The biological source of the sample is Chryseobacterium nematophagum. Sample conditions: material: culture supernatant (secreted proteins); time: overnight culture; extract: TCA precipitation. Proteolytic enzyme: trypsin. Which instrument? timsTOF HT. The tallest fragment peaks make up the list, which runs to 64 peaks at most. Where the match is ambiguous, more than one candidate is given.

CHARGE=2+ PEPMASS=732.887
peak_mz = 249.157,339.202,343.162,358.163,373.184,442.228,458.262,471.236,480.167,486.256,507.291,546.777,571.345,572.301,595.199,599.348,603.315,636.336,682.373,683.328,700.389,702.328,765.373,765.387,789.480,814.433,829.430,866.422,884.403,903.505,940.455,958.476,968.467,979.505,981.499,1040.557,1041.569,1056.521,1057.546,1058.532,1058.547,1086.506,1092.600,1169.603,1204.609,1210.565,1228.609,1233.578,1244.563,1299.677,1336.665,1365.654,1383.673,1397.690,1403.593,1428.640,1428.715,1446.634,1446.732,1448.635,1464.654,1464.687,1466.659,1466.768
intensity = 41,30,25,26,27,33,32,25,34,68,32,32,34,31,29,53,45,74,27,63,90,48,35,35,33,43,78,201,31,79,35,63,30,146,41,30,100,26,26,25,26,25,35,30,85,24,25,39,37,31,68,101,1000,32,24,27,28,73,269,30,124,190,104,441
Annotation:
507.291	y4
636.336	y5 +E
765.373	y6 +E
866.422	y7 +T
979.505	y8 +L
1092.600	y9 +I
1336.665	y11 +DE
486.256	b4
599.348	b5 +L
700.389	b6 +T
829.430	b7 +E
958.476	b8 +E
1057.546	b9 +V
1204.609	b10 +F
682.373	b6-H2O
940.455	b8-H2O
458.262	a4
571.345	a5
358.163	int. DEI
1058.547	b9+i
Hits: {"KDEILTEEVFNK": "confident"}
Formula: C65H105N15O23 | Calculated mass: 1463.7508 Da | Protein's organism: Chryseobacterium nematophagum | Neutral mass: 1463.759 Da | Residues the ladder does not order: D2-E3, N11-K12